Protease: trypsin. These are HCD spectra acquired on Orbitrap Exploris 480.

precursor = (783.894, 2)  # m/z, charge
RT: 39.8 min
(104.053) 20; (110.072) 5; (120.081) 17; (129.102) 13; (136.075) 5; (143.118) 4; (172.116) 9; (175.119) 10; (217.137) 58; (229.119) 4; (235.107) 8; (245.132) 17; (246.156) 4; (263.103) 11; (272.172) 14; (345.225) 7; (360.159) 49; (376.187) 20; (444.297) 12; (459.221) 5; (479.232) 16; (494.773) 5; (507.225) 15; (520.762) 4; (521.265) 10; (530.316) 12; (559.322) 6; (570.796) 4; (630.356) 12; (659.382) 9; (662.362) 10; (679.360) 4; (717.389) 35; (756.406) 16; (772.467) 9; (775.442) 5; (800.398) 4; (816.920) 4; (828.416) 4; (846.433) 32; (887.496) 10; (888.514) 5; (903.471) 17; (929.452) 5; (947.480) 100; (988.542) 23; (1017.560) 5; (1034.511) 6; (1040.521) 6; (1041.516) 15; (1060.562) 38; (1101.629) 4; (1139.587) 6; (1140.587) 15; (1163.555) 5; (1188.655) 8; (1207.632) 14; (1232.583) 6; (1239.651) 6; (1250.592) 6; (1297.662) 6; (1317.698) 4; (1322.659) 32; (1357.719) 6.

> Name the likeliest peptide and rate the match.
1) MIDFLTESADVVAR (99%)

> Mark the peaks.
104.053	immonium M
120.081	immonium F
175.119	y1
217.137	a2
229.119	int. ID
235.107	int. DF-CO
245.132	b2
246.156	y2
263.103	int. DF
345.225	y3
360.159	b3
376.187	int. IDF
444.297	y4
479.232	a4
507.225	b4
559.322	y5
630.356	y6
717.389	y7
828.416	y8-H2O
846.433	y8
947.480	y9
1060.562	y10
1207.632	y11
1322.659	y12
Probably mixed in: RLPYPEFMESITDLEKVQR, charge 3, m/z 784.41; its peaks: y5 659.382, b6 756.406, y6 772.467, y7 887.496, b7 903.471, y8 988.542, b8 1034.511, y9 1101.629, b9 1163.555, y10 1188.655, b10 1250.592, y11 1317.698